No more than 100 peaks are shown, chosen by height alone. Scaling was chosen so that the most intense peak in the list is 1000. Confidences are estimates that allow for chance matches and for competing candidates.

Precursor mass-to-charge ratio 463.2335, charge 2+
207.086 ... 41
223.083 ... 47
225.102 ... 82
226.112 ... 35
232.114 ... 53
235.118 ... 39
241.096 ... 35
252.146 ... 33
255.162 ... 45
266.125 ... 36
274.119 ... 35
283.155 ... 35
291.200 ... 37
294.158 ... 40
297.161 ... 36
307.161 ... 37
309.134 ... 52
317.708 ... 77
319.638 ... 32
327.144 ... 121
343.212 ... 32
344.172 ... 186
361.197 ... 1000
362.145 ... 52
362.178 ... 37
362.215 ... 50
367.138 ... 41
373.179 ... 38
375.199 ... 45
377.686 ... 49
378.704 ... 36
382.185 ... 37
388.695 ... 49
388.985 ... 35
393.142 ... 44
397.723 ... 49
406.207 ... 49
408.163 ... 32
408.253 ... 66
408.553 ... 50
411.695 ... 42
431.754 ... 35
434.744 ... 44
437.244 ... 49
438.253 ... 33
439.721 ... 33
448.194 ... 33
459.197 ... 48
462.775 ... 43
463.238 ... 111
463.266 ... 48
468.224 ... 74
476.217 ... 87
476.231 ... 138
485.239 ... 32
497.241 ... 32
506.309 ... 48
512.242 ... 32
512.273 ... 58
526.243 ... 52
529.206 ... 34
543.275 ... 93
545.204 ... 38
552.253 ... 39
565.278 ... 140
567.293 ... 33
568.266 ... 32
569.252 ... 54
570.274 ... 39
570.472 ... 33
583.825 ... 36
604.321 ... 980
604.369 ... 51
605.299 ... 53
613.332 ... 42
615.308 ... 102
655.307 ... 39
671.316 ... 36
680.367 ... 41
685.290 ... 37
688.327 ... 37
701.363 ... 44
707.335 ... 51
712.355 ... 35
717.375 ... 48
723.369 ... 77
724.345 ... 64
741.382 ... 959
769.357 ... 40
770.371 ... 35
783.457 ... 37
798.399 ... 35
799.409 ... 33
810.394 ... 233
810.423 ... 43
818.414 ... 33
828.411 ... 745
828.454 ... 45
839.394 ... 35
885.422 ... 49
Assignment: PSHKDWR (prob. 98%)
Calculated monoisotopic mass: 924.4566 Da
Mass error: -4.5 ppm
Matched intensity: 56%
Backbone bonds with an ion: 5 of 6
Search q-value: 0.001
Neutral mass: 924.452 Da
Fragment assignments: 361.20 -> y2 | 476.23 -> y3 | 604.32 -> y4 | 741.38 -> y5 | 828.41 -> y6 | 565.28 -> b5 | 344.17 -> y2-NH3 | 459.20 -> y3-NH3 | 723.37 -> y5-H2O | 724.35 -> y5-NH3 | 810.39 -> y6-H2O | 294.16 -> a3 | 463.24 -> prec++ | 468.22 -> internal-SHKD

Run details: Species listed for the study: Saccharomyces cerevisiae and Escherichia coli str. K-12 substr. W3110. The proteins had been digested by trypsin. Mass spectrometer used: Bruker Daltonics timsTOF series.